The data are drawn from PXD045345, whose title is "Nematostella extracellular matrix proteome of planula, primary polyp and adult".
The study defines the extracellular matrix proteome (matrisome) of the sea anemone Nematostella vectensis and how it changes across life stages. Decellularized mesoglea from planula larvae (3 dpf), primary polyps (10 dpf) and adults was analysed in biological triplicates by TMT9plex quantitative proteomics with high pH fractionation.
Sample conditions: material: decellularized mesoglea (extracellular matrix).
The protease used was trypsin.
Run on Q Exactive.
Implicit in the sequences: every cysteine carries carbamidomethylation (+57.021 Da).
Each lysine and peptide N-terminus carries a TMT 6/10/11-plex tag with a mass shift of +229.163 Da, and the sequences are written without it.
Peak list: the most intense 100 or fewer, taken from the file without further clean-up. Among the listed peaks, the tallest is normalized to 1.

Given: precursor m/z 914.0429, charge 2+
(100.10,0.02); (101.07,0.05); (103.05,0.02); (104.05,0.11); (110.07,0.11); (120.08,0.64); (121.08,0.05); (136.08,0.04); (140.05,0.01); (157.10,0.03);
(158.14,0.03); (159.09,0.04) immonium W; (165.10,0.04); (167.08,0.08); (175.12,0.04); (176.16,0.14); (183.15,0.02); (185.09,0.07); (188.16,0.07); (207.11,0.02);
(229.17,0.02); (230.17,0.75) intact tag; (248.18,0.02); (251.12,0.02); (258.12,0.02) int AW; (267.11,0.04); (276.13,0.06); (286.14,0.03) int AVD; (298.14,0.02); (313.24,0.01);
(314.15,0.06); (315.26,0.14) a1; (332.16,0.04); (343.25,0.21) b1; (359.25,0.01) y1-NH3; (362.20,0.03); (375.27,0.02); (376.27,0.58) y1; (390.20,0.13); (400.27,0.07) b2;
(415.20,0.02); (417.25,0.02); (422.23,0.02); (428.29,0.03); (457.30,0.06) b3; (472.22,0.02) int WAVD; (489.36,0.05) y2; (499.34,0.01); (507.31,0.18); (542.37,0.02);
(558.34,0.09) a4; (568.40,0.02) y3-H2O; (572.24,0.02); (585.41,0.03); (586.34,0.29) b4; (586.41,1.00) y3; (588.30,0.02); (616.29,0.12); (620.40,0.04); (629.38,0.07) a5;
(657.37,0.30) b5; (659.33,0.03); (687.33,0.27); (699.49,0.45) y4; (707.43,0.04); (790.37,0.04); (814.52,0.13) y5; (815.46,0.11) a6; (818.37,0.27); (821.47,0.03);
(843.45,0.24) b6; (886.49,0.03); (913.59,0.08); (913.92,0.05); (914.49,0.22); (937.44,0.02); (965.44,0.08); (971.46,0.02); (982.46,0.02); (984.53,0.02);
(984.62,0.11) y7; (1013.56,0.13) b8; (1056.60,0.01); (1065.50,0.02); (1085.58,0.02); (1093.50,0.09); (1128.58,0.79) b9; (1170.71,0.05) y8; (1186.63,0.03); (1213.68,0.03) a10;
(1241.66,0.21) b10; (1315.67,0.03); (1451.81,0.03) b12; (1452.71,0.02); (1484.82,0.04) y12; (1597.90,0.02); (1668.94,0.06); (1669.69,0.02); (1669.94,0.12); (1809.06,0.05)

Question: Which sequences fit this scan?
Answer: LGGEAWAVDIPLK
Estimated confidence: 0.99

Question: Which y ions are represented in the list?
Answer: y1, y2, y3, y4, y5, y7, y8 and y12.

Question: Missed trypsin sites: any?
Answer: There are none.

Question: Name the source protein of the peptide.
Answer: Piwi1 (A0A286RTH9), residues 622 to 634; it is shared, with other genes numbering 1.

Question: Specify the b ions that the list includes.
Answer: b1, b2, b3, b4, b5, b6, b8, b9, b10 and b12.